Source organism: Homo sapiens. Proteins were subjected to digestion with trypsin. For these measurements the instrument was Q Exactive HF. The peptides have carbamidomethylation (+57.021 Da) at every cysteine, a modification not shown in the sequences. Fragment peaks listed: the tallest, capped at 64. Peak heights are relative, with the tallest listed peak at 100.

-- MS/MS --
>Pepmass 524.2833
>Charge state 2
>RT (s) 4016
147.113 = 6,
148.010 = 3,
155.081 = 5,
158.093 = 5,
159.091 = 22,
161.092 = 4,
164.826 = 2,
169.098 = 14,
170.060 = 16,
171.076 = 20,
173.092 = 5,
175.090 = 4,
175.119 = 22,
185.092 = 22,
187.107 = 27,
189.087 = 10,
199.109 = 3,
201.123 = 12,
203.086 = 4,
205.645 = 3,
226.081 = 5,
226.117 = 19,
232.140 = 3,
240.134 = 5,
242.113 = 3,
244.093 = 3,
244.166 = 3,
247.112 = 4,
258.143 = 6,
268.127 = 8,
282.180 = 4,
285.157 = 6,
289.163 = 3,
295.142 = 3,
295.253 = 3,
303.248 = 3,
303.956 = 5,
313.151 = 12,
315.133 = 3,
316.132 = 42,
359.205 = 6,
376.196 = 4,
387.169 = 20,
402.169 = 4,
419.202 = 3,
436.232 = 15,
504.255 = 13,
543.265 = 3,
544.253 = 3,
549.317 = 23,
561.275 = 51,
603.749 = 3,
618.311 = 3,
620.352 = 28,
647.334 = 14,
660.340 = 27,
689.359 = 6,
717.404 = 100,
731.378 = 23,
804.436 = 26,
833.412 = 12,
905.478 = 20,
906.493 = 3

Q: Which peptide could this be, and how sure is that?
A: AATSPALFNR (prob. 99%)

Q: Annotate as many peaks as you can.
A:
175.119	y(1)
289.163	y(2)
436.232	y(3)
549.317	y(4)
620.352	y(5)
717.404	y(6)
359.205	y(6)^2
804.436	y(7)
905.478	y(8)
158.093	y(1)-NH3
419.202	y(3)-NH3
226.117	b(3)-H2O
313.151	b(4)-H2O
282.180	internal PAL

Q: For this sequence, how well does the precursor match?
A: Computed m/z 524.2827, giving +1.1 ppm error.

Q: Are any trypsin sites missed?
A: No site was missed.

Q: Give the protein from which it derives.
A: Cytoplasmic dynein 1 heavy chain 1 (DYNC1H1, Q14204), residues 3079 to 3088.

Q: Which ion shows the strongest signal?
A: That's y(6) at m/z 717.404, in other words the last 6 residues (PALFNR), charge 1+.